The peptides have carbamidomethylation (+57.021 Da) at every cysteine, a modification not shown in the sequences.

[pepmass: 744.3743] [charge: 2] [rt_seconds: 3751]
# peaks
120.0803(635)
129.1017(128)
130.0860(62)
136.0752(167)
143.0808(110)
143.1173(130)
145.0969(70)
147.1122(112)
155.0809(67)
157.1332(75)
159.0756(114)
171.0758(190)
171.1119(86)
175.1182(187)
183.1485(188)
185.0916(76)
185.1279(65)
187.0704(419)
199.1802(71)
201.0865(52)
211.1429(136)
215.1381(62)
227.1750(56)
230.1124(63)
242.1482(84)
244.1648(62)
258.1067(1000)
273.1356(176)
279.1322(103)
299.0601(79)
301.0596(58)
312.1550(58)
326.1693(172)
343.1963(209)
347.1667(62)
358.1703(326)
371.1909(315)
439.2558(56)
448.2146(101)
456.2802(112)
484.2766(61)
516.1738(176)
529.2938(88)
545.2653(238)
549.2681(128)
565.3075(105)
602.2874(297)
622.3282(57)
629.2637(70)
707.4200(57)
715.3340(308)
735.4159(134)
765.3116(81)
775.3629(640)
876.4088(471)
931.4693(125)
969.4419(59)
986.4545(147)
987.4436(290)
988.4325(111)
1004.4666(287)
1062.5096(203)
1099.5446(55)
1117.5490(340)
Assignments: 147.1122 y1 +K, 549.2681 y4 +CEI, 775.3629 y6 +PE, 876.4088 y7 +T, 1004.4666 y8 +Q, 1117.5490 y9 +L, 187.0704 b2 +GE, 258.1067 b3 +A, 371.1909 b4 +L, 484.2766 b5 +L, 129.1017 y1-H2O, 130.0860 y1-NH3, 986.4545 y8-H2O, 987.4436 y8-NH3, 1099.5446 y9-H2O, 159.0756 a2, 230.1124 a3, 343.1963 a4, 456.2802 a5, 157.1332 internal AL-CO, 185.1279 internal AL, 199.1802 internal LL-CO, 201.0865 internal EA, 227.1750 internal LL, 242.1482 internal LQ, 516.1738 internal PECE
Putative peptide: GEALLQTPECEIK
Reliability: very strong, 99%
Modified residues: only the fixed ones; Chemical formula: C63H106N16O23S; Calculated monoisotopic mass: 1486.7337 Da; Intensity explained: 51%; Bonds covered: 8 of 12; From protein: Titin (Ttn, A2ASS6); Position in protein: 13932-13944; Stretches of unproven order: G1-E2, P8-E9, C10-I12

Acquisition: Sample source (organism): Mus musculus. The study examines how pancreatic cancer-induced cachexia changes the active kinome of skeletal muscle. Mice received orthotopic pancreatic cancer cells or a sham surgery. Quadriceps muscle was collected when tumour-bearing mice showed cachexia and was profiled by kinase inhibitor bead enrichment and LC-MS/MS. Protein digestion was performed with trypsin. Spectra were recorded on Q Exactive HF using HCD fragmentation.